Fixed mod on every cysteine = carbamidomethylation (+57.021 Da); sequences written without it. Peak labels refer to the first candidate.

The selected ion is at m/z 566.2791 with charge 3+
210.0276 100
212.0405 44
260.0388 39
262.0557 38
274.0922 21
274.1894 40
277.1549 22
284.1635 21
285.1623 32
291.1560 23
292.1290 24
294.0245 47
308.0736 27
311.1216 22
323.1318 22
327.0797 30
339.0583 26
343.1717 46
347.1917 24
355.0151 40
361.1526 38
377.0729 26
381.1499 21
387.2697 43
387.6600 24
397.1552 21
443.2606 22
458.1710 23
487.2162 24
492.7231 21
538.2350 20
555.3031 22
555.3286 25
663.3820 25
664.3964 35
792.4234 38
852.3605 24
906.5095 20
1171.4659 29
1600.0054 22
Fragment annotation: [(274.1894, "y2+"), (387.2697, "y3+"), (663.3820, "y5+"), (792.4234, "y6+"), (361.1526, "b4+")]
Peptide call: TAGMENSTLEEFLVR [good]
Theoretical neutral mass: 1695.8138 Da; Precursor mass error: +1.0 ppm; Intensity explained: 15%; Measured neutral mass: 1695.815 Da; Order taken from the database: T1-M4, E5-L9, E11-F12, V14-R15

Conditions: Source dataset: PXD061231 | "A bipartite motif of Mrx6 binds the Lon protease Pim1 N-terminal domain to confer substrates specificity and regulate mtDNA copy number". The material is from Saccharomyces cerevisiae. Conditions of this sample: material: mitochondria. The digestion used trypsin. The instrument was impact II. Fragments with a clear isotope pattern were recalculated as singly charged ions.